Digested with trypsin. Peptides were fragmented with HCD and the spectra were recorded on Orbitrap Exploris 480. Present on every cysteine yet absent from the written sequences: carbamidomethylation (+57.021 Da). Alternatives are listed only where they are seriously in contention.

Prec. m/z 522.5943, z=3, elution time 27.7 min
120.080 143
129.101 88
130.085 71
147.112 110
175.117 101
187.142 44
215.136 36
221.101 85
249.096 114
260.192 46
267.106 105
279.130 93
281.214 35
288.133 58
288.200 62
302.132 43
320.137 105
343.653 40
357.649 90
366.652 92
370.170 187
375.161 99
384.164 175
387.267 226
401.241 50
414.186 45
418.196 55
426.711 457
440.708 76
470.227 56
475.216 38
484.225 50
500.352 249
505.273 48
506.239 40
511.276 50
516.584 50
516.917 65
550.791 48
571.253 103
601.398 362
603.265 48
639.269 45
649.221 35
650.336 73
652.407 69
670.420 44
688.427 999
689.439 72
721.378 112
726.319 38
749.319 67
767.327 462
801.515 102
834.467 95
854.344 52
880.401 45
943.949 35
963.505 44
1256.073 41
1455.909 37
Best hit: EHAQHELAQDFLK
ID confidence: very high
Alternative assignments: none close
Modified residues: none
Theoretical neutral mass: 1564.7634 Da
Cleavages seen: 7 of 12
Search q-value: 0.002
Precursor neutral mass: 1564.761 Da
Matched peaks:
- 147.112: y1
- 260.192: y2
- 721.378: y6
- 834.467: y7
- 963.505: y8
- 550.791: y9++
- 650.336: y11++
- 267.106: b2
- 603.265: b5
- 302.132: b5++
- 366.652: b6++
- 129.101: y1-H2O
- 130.085: y1-NH3
- 505.273: y4-NH3
- 249.096: b2-H2O
- 320.137: b3-H2O
- 357.649: b6-H2O++
- 414.186: b7-H2O++
- 571.253: b10-H2O++
- 516.584: p-H2O+++
- 516.917: p-NH3+++
- 120.080: imm(F)
Likely also present: HEKEDGAISTIVLR [z=3] - y1 175.117, y2 288.200, y3 387.267, y4 500.352, y5 601.398, b5 639.269, y6 688.427, b7 767.327, y7 801.515, b8 880.401